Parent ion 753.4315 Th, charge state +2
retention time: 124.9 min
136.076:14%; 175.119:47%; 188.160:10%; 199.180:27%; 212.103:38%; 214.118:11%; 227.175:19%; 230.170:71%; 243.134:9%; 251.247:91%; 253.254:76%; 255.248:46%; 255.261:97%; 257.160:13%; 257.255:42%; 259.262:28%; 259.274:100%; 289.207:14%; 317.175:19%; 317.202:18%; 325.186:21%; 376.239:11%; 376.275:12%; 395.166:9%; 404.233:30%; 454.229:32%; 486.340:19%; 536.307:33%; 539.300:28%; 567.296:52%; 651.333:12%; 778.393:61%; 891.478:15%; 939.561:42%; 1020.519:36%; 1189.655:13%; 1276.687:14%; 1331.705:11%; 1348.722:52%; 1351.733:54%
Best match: [+229.1629]-SSYPNLELVVR 99%
Elemental formula: C65[13C]4H113N16[15N]O20 | Precursor error: +2.1 ppm | Matched intensity: 40% | Precursor neutral mass: 1504.848 Da
Identified fragments: 175.119 [y(1) +R]; 486.340 [y(4) +LVV]; 939.561 [y(8)]; 1189.655 [y(10) +SY]; 317.202 [b(1) +[+229.1629]-S]; 404.233 [b(2) +S]; 567.296 [b(3) +Y]; 778.393 [b(5) +PN]; 891.478 [b(6) +L]; 1020.519 [b(7) +E]; 257.160 [y(2)-NH3]; 289.207 [a(1)]; 376.239 [a(2)]; 539.300 [a(3)]; 325.186 [internal PNL]; 454.229 [internal PNLE]; 136.076 [Imm-Y]; 230.170 [cleaved tag]

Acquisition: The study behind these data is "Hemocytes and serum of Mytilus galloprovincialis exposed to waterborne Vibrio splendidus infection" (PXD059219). Sampled organism(s): Mytilus galloprovincialis. Sample conditions: run type: fraction series; material: hemocytes; tmt mix: 5 control and 5 Vibrio splendidus infected pools; fraction: high pH fraction 5. Proteins were proteolysed with trypsin. Spectrometer: LTQ Orbitrap Elite.